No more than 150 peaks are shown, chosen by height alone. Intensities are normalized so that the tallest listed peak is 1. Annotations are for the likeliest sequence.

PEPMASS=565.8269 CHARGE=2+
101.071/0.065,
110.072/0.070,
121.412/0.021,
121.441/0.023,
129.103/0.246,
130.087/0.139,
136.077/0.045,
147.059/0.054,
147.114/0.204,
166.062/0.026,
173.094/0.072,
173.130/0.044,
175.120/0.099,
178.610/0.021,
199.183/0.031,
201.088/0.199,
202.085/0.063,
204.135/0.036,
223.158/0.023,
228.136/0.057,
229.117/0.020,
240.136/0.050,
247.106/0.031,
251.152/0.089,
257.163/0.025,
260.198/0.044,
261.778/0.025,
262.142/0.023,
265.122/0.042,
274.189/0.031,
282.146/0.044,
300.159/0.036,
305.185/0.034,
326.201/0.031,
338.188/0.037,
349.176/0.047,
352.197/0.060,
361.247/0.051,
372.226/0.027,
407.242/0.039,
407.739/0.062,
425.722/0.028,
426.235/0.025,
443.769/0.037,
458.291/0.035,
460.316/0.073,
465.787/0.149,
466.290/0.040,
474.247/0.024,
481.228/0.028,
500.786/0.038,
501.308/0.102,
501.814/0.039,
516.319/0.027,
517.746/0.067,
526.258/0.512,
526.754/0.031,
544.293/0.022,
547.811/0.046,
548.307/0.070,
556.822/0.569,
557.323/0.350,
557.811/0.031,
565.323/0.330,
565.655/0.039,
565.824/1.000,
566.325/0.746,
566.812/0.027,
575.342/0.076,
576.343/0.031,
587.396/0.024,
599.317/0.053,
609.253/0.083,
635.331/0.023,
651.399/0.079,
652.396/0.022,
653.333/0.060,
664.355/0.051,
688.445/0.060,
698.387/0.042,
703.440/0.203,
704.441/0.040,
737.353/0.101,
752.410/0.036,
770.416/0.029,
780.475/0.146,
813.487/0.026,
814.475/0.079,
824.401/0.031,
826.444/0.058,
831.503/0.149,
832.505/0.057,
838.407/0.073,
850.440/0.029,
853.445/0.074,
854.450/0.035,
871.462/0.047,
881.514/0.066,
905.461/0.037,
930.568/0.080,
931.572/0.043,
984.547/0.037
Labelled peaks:
556.822  precursor-H2O++
557.323  precursor-H2O++ 13C
129.103  y1-H2O
147.114  y1
703.440  y6
201.088  b2
831.503  y7
465.787  y8++
130.087  y1-NH3
501.308  y9++
930.568  y8
814.475  y7-NH3
575.342  y5
853.445  b8-H2O
460.316  y4
173.094  a2
101.071  immonium Q
407.739  y7-NH3++
653.333  b6-H2O
228.136  int. VQ
832.505  y7 13C
361.247  y3
871.462  b8
260.198  y2
282.146  b3-H2O
931.572  y8 13C
466.290  y8++ 13C
704.441  y6 13C
501.814  y9++ 13C
407.242  y7-H2O++
984.547  b9
300.159  b3
752.410  b7-H2O
854.450  b8-H2O 13C
576.343  y5 13C
770.416  b7
813.487  y7-H2O
257.163  int. QK
Top hit: EAVQKDVTIK
Assignment confidence: very strong
Mods: none; Calculated mass: 1129.6343 Da; Error: +4.4 ppm; Backbone bonds with an ion: 9 of 9; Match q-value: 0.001; Stretches of unproven order: none

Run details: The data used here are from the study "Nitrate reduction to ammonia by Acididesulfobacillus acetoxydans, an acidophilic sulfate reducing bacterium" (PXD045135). Material from Acididesulfobacillus acetoxydans was analysed. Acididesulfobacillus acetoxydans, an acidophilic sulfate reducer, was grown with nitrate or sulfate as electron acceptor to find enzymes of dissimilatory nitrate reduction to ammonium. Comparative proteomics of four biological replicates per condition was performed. Conditions of this sample: strain: DSM 29876; material: cells; medium: anoxic basal medium with glycerol and yeast extract; time: mid-exponential phase; treatment: nitrate as electron acceptor (20 mM nitrate). Proteins were proteolysed with trypsin. Data were collected with HCD fragmentation on Orbitrap Exploris 480.